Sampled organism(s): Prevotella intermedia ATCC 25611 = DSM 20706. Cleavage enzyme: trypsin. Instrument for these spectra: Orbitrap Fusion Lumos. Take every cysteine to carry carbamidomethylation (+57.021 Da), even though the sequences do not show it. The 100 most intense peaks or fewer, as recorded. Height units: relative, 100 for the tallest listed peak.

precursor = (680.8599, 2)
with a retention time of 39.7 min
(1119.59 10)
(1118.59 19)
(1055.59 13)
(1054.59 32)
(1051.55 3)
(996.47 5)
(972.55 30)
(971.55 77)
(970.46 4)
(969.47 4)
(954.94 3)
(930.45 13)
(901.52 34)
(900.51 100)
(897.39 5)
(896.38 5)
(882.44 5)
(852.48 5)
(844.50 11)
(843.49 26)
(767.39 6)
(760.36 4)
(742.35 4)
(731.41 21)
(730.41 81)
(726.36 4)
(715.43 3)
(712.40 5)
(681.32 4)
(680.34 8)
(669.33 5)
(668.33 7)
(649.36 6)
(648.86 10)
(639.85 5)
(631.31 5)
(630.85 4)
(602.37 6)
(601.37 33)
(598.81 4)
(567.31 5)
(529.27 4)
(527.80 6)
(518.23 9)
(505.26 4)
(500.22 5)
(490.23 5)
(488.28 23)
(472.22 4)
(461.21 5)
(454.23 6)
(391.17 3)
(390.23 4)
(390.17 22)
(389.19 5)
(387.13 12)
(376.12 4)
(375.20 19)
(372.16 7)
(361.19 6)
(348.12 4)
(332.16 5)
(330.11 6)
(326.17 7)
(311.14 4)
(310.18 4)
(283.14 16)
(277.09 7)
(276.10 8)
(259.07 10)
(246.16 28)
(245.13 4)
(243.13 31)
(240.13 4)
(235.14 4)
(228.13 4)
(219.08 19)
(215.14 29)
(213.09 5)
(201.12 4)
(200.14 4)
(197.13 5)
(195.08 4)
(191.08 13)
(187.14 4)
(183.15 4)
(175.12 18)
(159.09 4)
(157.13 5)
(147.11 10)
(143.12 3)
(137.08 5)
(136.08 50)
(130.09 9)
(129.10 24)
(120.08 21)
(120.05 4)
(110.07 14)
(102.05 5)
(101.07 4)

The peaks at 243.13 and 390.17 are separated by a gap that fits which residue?
Measured gap 147.04 versus residue mass 147.04: a match to methionine (M) with oxidation.

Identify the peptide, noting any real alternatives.
LEM[Oxidation]AGIEIIEAR (confidence 99%)

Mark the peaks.
m/z 102.05: immonium E
m/z 175.12: y1
m/z 191.08: int(M[Oxidation]A-CO)
m/z 215.14: a2
m/z 219.08: int(M[Oxidation]A)
m/z 243.13: b2
m/z 246.16: y2
m/z 259.07: int(EM[Oxidation]-H2O)
m/z 276.10: int(M[Oxidation]AG)
m/z 277.09: int(EM[Oxidation])
m/z 326.17: b3-CH4SO
m/z 330.11: int(EM[Oxidation]A-H2O)
m/z 348.12: int(EM[Oxidation]A)
m/z 372.16: b3-H2O
m/z 375.20: y3
m/z 389.19: int(M[Oxidation]AGI)
m/z 390.17: b3
m/z 391.17: b3 isotope
m/z 454.23: b5-CH4SO
m/z 461.21: b4
m/z 488.28: y4
m/z 490.23: a5
m/z 500.22: b5-H2O
m/z 518.23: b5
m/z 567.31: b6-CH4SO
m/z 601.37: y5
m/z 602.37: y5 isotope
m/z 631.31: b6
m/z 648.86: precursor-CH4SO^2+
m/z 649.36: precursor-CH4SO^2+ isotope
m/z 712.40: y6-H2O
m/z 730.41: y6
m/z 731.41: y6 isotope
m/z 760.36: b7
m/z 843.49: y7
m/z 844.50: y7 isotope
m/z 900.51: y8
m/z 901.52: y8 isotope
m/z 971.55: y9
m/z 972.55: y9 isotope
m/z 1054.59: y10-CH4SO
m/z 1055.59: y10-CH4SO isotope
m/z 1118.59: y10
m/z 1119.59: y10 isotope

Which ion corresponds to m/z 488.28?
The peak at m/z 488.28 belongs to y4, i.e. the last 4 residues (IEAR), charge 1+.

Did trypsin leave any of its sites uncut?
Missed cleavages: none.

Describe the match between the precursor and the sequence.
m/z (calc) = 680.8607; error = -1.1 ppm.